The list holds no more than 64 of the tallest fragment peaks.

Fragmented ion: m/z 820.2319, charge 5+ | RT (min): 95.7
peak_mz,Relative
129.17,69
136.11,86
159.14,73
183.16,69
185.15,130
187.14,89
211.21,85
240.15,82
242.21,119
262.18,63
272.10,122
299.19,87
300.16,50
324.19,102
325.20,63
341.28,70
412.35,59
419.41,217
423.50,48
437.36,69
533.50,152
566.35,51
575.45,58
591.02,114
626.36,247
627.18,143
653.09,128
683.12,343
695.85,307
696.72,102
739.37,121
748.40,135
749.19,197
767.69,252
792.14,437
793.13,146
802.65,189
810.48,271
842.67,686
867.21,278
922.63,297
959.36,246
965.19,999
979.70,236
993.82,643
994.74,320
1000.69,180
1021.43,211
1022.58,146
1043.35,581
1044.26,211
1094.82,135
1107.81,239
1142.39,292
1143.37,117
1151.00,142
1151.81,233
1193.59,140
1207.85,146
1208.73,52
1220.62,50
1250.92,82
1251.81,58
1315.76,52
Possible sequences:
1. LQGLPPDRGIIRPGSLDAEIDSLTSMLADLDGGRSHAPR [highly likely, 90%]
Theoretical neutral mass: 4096.1124 Da
Intensity explained: 31%
Bond coverage: 14 of 38
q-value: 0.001
Taxon: Mus musculus
Neutral mass: 4096.123 Da
Stretches of unproven order: L1-Q2, P5-E19, I20-D21, S25-M26, L30-D31, G32-A37, P38-R39
Fragment matches:
y2	272.10
y8²⁺	419.41
y10²⁺	533.50
y11²⁺	591.02
y12²⁺	626.36
y13²⁺	683.12
y15²⁺	792.14
y16²⁺	842.67
b2	242.21
b3	299.19
b4	412.35
b19²⁺	993.82
b21²⁺	1107.81
b22²⁺	1151.00
b23²⁺	1207.85

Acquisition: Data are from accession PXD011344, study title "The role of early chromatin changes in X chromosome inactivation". The sample derives from Mus musculus. Conditions of this sample: strain: TX1072 female embryonic stem cell line or derived clone; material: embryonic stem cell nuclear extract; extract: anti-FLAG immunoprecipitation, on-bead digest. Enzyme used for proteolysis: trypsin. The fragmentation method was HCD, and the measurements were made on Orbitrap Fusion. Expect fragment mass errors of up to 0.5 m/z.